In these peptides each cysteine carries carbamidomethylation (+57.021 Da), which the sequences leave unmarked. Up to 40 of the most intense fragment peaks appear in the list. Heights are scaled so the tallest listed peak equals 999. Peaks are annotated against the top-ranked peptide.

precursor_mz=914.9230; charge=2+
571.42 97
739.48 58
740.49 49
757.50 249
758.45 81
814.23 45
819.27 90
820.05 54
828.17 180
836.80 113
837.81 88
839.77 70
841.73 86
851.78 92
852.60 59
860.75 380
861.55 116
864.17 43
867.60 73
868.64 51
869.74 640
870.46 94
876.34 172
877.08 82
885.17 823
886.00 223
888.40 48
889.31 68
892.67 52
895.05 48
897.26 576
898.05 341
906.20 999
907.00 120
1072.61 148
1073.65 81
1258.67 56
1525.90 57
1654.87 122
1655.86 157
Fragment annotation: no assignments
ID: no confident match
Measured neutral mass: 1827.831 Da

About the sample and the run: The biological source of the sample is Trypanosoma brucei brucei TREU927. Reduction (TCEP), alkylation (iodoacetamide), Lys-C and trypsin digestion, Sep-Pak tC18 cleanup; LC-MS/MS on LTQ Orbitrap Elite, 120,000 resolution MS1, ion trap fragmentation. Recorded for this sample: strain: TREU927; material: affinity-purified mitoribosomal small subunit assembly intermediate. Digestion of the proteins employed trypsin. Analysis was carried out on LTQ Orbitrap Elite. Fragment masses are of low resolution, good to about 0.5 m/z.